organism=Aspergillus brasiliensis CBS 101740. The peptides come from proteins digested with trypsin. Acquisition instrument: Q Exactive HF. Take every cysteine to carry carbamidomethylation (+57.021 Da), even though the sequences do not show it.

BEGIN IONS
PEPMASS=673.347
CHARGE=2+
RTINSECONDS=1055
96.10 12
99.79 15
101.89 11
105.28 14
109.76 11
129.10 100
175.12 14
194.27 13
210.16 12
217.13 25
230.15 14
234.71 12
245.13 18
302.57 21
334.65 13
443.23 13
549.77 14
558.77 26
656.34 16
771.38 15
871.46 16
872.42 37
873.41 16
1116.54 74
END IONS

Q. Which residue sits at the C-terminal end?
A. Arginine, symbol R.

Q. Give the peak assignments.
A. 175.12 = y1+, 217.13 = int(PF-CO), 230.15 = b2+, 245.13 = int(PF), 443.23 = y4+, 549.77 = y10-H2O++, 558.77 = y10++, 656.34 = y6+, 771.38 = y7+, 872.42 = y8+, 1116.54 = y10+

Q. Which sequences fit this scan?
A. TKPFTDVNPNGR
Confidence: confident, 99%
Not ruled out: none found